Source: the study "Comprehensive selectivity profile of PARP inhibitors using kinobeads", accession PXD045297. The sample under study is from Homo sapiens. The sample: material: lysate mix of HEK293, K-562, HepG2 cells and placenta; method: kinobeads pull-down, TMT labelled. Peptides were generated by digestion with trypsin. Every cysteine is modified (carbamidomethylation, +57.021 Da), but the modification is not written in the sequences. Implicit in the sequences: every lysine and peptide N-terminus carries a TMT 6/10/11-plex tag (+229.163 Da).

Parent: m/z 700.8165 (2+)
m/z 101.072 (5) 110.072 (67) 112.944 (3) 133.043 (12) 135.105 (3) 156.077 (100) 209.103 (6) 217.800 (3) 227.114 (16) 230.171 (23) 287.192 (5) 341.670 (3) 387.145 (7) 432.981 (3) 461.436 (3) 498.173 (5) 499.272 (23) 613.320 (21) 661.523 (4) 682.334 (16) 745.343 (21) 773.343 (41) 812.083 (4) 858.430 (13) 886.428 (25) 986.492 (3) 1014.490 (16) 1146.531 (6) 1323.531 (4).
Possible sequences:
* GPDNCIQCAH: confident
Modifications: only the fixed ones; Molecular formula: C53[13C]4H90N17[15N]O19S2; Share of listed intensity explained: 84%; Bond coverage: 8 of 9; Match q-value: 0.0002; Protein: Epidermal growth factor receptor (EGFR, P00533); Protein positions: 575-584; Observed mass: 1399.618 Da
Fragment ions: 101.072 = Q immonium, 110.072 = H immonium, 133.043 = C(cam) immonium, 156.077 = y1, 209.103 = y2-H2O, 227.114 = y2, 230.171 = whole tag, 287.192 = b1, 387.145 = y3, 498.173 = y4-NH3, 499.272 = b3, 613.320 = b4, 773.343 = b5, 858.430 = a6, 886.428 = b6, 986.492 = a7, 1014.490 = b7